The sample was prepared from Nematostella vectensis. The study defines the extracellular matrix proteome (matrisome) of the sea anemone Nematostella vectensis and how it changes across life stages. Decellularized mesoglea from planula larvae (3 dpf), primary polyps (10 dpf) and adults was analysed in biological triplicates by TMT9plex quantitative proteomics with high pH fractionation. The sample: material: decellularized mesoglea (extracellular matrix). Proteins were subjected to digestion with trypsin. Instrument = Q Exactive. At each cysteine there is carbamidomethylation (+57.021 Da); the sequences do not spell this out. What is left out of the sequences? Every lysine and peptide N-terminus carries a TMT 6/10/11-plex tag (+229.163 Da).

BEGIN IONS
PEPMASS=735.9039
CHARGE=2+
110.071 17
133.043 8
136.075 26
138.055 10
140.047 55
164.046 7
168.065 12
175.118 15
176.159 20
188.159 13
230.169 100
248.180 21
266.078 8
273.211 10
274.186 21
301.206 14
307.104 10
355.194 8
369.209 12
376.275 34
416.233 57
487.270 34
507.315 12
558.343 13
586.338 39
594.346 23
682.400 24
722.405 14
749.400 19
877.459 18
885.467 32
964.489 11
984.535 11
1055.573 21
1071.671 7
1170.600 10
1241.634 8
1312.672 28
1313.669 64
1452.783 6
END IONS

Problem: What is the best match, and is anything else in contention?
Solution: ADAVYQSMK
Match confidence: almost certain

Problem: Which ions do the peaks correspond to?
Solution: 136.075 -> imm Y, 230.169 -> cleaved tag, 273.211 -> a(1), 301.206 -> b(1), 376.275 -> y(1), 416.233 -> b(2), 487.270 -> b(3), 507.315 -> y(2), 558.343 -> a(4), 586.338 -> b(4), 594.346 -> y(3), 722.405 -> y(4), 749.400 -> b(5), 877.459 -> b(6), 885.467 -> y(5), 964.489 -> b(7), 984.535 -> y(6), 1055.573 -> y(7), 1170.600 -> y(8)

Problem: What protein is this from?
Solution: TPPC8 first Ig-like domain-containing protein (NEMVEDRAFT_v1g90859, A7RRE9), residues 221 to 229.